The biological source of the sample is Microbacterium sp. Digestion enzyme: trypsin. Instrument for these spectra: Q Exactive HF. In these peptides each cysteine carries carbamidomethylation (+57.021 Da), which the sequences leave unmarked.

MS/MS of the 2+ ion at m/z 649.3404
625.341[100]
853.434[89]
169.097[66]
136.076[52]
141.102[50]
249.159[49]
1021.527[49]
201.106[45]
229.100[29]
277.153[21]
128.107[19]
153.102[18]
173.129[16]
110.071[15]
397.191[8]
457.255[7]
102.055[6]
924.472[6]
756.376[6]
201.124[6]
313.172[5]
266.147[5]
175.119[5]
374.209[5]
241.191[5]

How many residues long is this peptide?
Its length is 13 residues.

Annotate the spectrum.
175.119 (y1), 457.255 (y5), 625.341 (y7), 313.172 (y7^2+), 756.376 (y8), 853.434 (y9), 924.472 (y10), 1021.527 (y11), 277.153 (b2), 374.209 (b3), 249.159 (a2), 141.102 (internal PA-28), 169.097 (internal PA), 201.106 (internal PM-28), 229.100 (internal PM), 397.191 (internal PAPM), 136.076 (immonium Y)

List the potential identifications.
YLPAPMPAGGAPR (0.99)

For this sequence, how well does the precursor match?
+1.1 ppm, based on a calculated m/z of 649.3397.